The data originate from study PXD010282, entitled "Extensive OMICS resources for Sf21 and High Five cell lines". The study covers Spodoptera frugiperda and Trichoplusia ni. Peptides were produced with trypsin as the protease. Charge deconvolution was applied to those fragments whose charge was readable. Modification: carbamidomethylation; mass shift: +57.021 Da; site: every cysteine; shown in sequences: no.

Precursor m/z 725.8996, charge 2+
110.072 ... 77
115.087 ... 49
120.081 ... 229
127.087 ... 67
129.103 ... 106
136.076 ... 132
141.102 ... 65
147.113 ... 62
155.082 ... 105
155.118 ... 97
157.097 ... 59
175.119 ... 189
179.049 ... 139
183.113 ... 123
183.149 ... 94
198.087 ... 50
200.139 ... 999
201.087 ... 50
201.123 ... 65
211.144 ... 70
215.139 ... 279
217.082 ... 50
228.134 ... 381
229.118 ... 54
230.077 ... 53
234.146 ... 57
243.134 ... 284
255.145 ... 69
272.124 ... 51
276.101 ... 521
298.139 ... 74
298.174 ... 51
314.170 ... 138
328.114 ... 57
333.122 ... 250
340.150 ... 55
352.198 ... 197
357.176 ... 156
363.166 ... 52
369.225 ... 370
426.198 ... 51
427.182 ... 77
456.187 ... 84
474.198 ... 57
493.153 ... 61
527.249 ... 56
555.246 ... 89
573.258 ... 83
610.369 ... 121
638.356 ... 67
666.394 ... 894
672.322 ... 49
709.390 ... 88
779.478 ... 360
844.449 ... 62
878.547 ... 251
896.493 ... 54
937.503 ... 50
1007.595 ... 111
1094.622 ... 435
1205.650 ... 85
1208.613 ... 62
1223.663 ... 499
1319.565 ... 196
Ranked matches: {"NIESEVLPSLPPR": 0.99}
PTMs: none
Formula: C64H107N17O21
Precursor mass error: +1.3 ppm
Annotated peaks:
110.072 ... 77 (unassigned)
115.087 ... 49 (unassigned)
120.081 ... 229 (unassigned)
127.087 ... 67 (unassigned)
129.103 ... 106 (unassigned)
136.076 ... 132 (unassigned)
141.102 ... 65 (unassigned)
147.113 ... 62 (unassigned)
155.082 ... 105 (unassigned)
155.118 ... 97 (unassigned)
157.097 ... 59 (unassigned)
175.119 ... 189 (y1)
179.049 ... 139 (unassigned)
183.113 ... 123 (int. SL-18)
183.149 ... 94 (int. LP-28)
198.087 ... 50 (unassigned)
200.139 ... 999 (a2)
201.087 ... 50 (unassigned)
201.123 ... 65 (int. SL)
211.144 ... 70 (int. LP)
215.139 ... 279 (int. IE-28)
217.082 ... 50 (int. ES)
228.134 ... 381 (b2)
229.118 ... 54 (int. EV)
230.077 ... 53 (unassigned)
234.146 ... 57 (unassigned)
243.134 ... 284 (int. IE)
255.145 ... 69 (y2-17)
272.124 ... 51 (unassigned)
276.101 ... 521 (unassigned)
298.139 ... 74 (unassigned)
298.174 ... 51 (int. LPS)
314.170 ... 138 (unassigned)
328.114 ... 57 (unassigned)
333.122 ... 250 (unassigned)
340.150 ... 55 (b3-17)
352.198 ... 197 (y3-17)
357.176 ... 156 (b3)
363.166 ... 52 (unassigned)
369.225 ... 370 (y3)
426.198 ... 51 (b4-18)
427.182 ... 77 (b4-17)
456.187 ... 84 (unassigned)
474.198 ... 57 (unassigned)
493.153 ... 61 (unassigned)
527.249 ... 56 (unassigned)
555.246 ... 89 (b5-18)
573.258 ... 83 (b5)
610.369 ... 121 (unassigned)
638.356 ... 67 (unassigned)
666.394 ... 894 (y6)
672.322 ... 49 (b6)
709.390 ... 88 (unassigned)
779.478 ... 360 (y7)
844.449 ... 62 (unassigned)
878.547 ... 251 (y8)
896.493 ... 54 (unassigned)
937.503 ... 50 (unassigned)
1007.595 ... 111 (y9)
1094.622 ... 435 (y10)
1205.650 ... 85 (y11-18)
1208.613 ... 62 (unassigned)
1223.663 ... 499 (y11)
1319.565 ... 196 (unassigned)